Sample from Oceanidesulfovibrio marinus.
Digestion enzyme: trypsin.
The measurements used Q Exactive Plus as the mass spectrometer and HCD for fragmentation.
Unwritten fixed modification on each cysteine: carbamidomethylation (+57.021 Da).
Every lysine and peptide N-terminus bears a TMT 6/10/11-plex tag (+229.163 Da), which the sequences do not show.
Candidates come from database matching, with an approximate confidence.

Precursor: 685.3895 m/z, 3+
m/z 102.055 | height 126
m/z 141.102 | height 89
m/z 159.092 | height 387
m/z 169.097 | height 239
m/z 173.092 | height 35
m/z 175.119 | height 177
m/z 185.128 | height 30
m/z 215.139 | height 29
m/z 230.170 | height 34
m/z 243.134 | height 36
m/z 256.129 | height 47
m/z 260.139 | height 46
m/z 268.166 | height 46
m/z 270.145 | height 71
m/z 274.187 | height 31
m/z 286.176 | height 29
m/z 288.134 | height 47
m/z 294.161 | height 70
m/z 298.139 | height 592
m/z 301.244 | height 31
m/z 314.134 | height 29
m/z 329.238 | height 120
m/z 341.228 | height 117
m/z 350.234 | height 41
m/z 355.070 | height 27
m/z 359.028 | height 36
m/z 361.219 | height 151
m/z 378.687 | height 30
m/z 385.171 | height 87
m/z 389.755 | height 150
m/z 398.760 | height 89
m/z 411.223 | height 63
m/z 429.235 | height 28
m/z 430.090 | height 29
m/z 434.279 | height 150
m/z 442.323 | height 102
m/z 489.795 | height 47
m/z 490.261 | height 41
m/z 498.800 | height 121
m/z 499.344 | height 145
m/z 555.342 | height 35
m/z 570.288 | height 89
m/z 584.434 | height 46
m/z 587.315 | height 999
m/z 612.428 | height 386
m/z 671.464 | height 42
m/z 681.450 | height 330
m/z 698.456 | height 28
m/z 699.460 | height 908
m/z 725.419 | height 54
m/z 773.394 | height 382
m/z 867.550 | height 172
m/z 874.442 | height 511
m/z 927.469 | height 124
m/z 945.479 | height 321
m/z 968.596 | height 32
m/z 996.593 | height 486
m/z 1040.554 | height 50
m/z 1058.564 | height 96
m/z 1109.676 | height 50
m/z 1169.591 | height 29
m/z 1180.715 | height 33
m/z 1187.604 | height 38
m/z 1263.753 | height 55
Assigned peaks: imm. E = 102.06; int. PA-CO = 141.10; imm. W = 159.09; int. PA = 169.10; int. AT = 173.09; y1 = 175.12; int. LA = 185.13; int. EL-CO = 215.14; whole tag = 230.17; int. EL = 243.13; int. SPA = 256.13; int. TW-CO = 260.14; int. LAT-H2O = 268.17; y2 = 274.19; int. LAT = 286.18; int. TW = 288.13; y5²⁺ = 294.16; int. PAE = 298.14; a1 = 301.24; int. PES = 314.13; b1 = 329.24; y3 = 361.22; y6-NH3²⁺ = 378.69; int. SPAE = 385.17; int. PAEL = 411.22; b2 = 442.32; y4 = 490.26; b3 = 499.34; y5-NH3 = 570.29; a4 = 584.43; y5 = 587.32; b4 = 612.43; a5 = 671.46; b5-H2O = 681.45; b5 = 699.46; y6 = 773.39; b7 = 867.55; y7 = 874.44; y8-H2O = 927.47; y8 = 945.48; a8 = 968.60; b8 = 996.59; y9-H2O = 1040.55; y9 = 1058.56; b9 = 1109.68; y10-H2O = 1169.59; b10 = 1180.72; y10 = 1187.60; b11-H2O = 1263.75
Best match: VLGLSPAELATWPESVR
Assignment confidence: high
Modifications: only the fixed ones; Theoretical neutral mass: 2053.1411 Da; Precursor neutral mass: 2053.147 Da; Residues whose order the peaks leave open: P6-A7